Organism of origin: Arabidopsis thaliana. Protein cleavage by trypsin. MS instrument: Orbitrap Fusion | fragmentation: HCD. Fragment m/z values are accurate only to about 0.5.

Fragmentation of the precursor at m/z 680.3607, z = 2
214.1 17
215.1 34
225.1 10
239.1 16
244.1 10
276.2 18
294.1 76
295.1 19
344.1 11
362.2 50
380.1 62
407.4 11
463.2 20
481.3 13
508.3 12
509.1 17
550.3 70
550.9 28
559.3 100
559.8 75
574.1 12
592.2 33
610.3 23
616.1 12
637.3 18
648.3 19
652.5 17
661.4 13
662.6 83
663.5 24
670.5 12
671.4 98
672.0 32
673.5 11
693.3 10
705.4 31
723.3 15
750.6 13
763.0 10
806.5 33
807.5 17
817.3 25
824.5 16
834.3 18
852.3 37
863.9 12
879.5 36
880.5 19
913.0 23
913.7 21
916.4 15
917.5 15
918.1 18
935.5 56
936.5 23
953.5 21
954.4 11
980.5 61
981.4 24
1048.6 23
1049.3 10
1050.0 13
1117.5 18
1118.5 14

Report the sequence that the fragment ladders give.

Precursor: m/z 680.3607; charge: 2+; neutral mass: 1358.707 Da.

y ladder as read from the C-terminus, with water plus a proton (19.018) as the base:
y2 294.1: +275.1 = possibly F + K/Q, or K/Q + M(+15.99)
y4 508.3: +214.2 = possibly D + V, or L/I + T
y5 637.3: +129.0 = E
y7 879.5: +242.2 = possibly E + L/I, or K/Q + N
y8 980.5: +101.0 = T
y9 1117.5: +137.0 = H
MH+ exceeds the last y ion by 242.2, corresponding to possibly E + L/I, or K/Q + N

b series read N-terminus first; origin at a proton (1.007):
b? 380.1: +379.1 = a gap that this step does not resolve
b? 481.3: +101.2 = T
b? 610.3: +129.0 = E
b? 723.3: +113.0 = L/I
b? 852.3: +129.0 = E
b? 953.5: +101.2 = T
The whole peptide (MH+ - H2O) lies 388.2 above the last b ion, matching a gap that this step does not resolve

Joining the ladders at b 953.5 and y 294.1: 113.1 = L/I

Partial sequence: [242.2]HTELETL[275.1]. Read L as L or I.

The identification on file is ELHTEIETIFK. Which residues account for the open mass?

- EL: calculated 242.127, observed 242.2
- FK: calculated 275.163, observed 275.1
Peptide mass: 1358.708 Da (calculated).

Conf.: near certain
Interpreted peaks: a2 = 215.1 | b2-H2O = 225.1 | y2-H2O = 276.2 | y2 = 294.1 | b3-H2O or b6^2 = 362.2 | b3 = 380.1 | b4-H2O = 463.2 | b4 = 481.3 | y4 = 508.3 | y9^2 = 559.3 | b5-H2O = 592.2 | b5 = 610.3 | y5 = 637.3 | prec-H2O^2 = 671.4 | b6 = 723.3 | b7-H2O = 834.3 | b7 = 852.3 | y7 = 879.5 | y7 iso1 = 880.5 | b8 = 953.5 | b8 iso1 = 954.4 | y8 = 980.5 | y8 iso1 = 981.4 | y9 = 1117.5 | y9 iso1 = 1118.5